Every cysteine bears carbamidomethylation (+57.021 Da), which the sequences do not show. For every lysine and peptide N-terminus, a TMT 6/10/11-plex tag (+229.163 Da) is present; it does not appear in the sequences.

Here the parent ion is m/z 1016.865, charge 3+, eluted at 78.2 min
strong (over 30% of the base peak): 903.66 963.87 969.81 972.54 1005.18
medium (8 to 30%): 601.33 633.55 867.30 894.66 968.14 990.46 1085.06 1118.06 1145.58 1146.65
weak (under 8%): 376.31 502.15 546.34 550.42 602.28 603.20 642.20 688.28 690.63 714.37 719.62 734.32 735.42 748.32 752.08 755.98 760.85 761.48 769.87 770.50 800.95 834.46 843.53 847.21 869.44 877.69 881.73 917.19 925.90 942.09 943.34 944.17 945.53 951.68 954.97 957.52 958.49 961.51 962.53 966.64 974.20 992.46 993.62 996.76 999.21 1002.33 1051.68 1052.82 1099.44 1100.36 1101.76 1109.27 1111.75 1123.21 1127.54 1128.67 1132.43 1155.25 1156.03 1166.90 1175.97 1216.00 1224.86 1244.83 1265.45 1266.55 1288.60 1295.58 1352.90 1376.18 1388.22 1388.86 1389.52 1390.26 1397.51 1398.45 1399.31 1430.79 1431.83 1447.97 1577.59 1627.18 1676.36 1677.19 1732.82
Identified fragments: 376.31 is y1+; 546.34 is y3+; 633.55 is y4+; 734.32 is y5+; 961.51 is y7+; 1145.58 is y9+; 502.15 is b3+; 601.33 is b4+; 688.28 is b5+; 1099.44 is b9+; 769.87 is b14++; 834.46 is y15-H3PO4++; 903.66 is b17-H3PO4++; 1109.27 is b21-H3PO4++; 602.28 is b4+ M+1; 735.42 is y5+ M+1; 1146.65 is y9+ M+1
Sequence: NTGVSPASRPSPGTPTS[Phospho]PSNLTSGLK
Match confidence: good, 90%
Lower-ranked matches: NTGVSPASRPSPGT[Phospho]PTSPSNLTSGLK - speculative, 5%
Formula: C121[13C]8H217N34[15N]2O46P; Bond coverage: 11 of 25

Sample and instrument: Species of origin: Homo sapiens. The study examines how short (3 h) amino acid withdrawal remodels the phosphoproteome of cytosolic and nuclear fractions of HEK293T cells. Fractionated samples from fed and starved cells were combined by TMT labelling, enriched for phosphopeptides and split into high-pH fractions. Sample conditions: strain: HEK293T; material: cells; extract: phosphopeptide enrichment (Fe-NTA); fraction: 1. The proteins were cleaved with trypsin. Instrument and fragmentation method: Orbitrap Fusion Lumos, CID. Low-resolution MS/MS; allow 0.5 m/z on fragment masses.